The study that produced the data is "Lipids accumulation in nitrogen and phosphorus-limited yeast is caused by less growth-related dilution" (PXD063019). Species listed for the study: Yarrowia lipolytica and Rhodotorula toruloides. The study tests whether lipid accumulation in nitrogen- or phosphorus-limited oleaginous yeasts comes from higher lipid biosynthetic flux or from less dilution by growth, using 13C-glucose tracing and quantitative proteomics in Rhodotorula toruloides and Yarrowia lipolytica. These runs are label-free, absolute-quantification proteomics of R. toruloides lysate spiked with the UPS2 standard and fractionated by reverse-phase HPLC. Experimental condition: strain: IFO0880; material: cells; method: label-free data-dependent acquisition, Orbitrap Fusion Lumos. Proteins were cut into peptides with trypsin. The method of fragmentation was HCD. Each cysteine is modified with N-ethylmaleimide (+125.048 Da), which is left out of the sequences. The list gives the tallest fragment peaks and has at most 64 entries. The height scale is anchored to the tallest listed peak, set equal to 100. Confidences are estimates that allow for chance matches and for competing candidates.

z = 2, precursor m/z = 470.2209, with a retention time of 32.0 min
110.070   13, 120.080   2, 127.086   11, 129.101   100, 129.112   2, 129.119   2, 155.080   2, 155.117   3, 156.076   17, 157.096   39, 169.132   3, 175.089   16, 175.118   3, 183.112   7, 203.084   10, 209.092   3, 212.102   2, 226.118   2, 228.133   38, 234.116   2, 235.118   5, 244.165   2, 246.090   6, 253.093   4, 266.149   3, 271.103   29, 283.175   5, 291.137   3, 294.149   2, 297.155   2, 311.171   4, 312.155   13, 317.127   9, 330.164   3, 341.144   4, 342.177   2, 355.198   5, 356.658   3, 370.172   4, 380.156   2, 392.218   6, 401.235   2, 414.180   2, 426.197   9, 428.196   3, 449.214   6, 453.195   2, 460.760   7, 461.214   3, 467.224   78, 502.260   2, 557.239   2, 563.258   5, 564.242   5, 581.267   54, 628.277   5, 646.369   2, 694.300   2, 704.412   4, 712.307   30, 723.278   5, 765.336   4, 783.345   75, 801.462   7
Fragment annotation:
m/z 156.076: y1+
m/z 271.103: y2+
m/z 370.172: y3+
m/z 467.224: y4+
m/z 234.116: y4++
m/z 581.267: y5+
m/z 291.137: y5++
m/z 712.307: y6+
m/z 356.658: y6++
m/z 783.345: y7+
m/z 157.096: b2+
m/z 228.133: b3+
m/z 253.093: y2-H2O+
m/z 449.214: y4-H2O+
m/z 563.258: y5-H2O+
m/z 564.242: y5-NH3+
m/z 694.300: y6-H2O+
m/z 765.336: y7-H2O+
m/z 129.101: a2+
m/z 461.214: precursor-H2O++
m/z 175.089: int(AM-CO)
m/z 203.084: int(AM)
m/z 212.102: int(NP)
m/z 246.090: int(MN)
m/z 311.171: int(NPV)
m/z 312.155: int(PVD)
m/z 317.127: int(AMN)
m/z 414.180: int(AMNP)
m/z 426.197: int(NPVD)
m/z 110.070: imm H
Candidates, best first:
1. GVAMNPVDH | secure
Mods: none
Monoisotopic mass: 938.4280 Da
Matched intensity: 83%
Residues the ladder does not order: G1-V2